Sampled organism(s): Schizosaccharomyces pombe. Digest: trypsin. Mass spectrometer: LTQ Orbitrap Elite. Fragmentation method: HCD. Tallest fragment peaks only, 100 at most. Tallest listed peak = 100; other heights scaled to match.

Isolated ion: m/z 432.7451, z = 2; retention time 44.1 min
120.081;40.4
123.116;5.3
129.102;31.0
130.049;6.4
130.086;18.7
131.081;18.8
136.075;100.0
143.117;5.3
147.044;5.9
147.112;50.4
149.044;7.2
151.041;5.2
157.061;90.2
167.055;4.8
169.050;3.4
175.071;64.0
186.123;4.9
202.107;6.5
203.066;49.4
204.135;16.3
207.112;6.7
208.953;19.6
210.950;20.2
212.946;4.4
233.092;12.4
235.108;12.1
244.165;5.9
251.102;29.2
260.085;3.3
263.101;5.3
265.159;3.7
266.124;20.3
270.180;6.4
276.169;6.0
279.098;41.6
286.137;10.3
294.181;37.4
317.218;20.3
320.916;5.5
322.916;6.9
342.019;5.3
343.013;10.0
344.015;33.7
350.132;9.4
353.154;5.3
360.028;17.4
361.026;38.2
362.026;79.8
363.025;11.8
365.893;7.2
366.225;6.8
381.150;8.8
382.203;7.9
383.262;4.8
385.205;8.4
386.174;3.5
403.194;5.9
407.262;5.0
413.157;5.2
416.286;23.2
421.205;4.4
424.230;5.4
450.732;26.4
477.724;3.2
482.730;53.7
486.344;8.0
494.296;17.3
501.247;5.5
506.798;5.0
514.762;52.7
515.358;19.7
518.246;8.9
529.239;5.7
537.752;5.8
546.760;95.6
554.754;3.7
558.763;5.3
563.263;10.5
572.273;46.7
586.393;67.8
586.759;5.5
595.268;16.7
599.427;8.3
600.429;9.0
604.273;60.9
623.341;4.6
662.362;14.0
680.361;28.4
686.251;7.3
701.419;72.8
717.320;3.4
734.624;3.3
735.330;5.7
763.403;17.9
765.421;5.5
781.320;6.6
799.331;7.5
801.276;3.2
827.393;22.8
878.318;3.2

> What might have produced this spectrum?
YDAVVLGK 99%

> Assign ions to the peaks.
129.102,y1-H2O
130.086,y1-NH3
136.075,imm. Y
147.112,y1
186.123,y2-H2O
204.135,y2
251.102,a2
270.180,internal-AVV
279.098,b2
286.137,internal-DAV
317.218,y3
350.132,b3
383.262,internal-AVVL
385.205,internal-DAVV
416.286,y4
424.230,parent-NH3^2
515.358,y5
586.393,y6
701.419,y7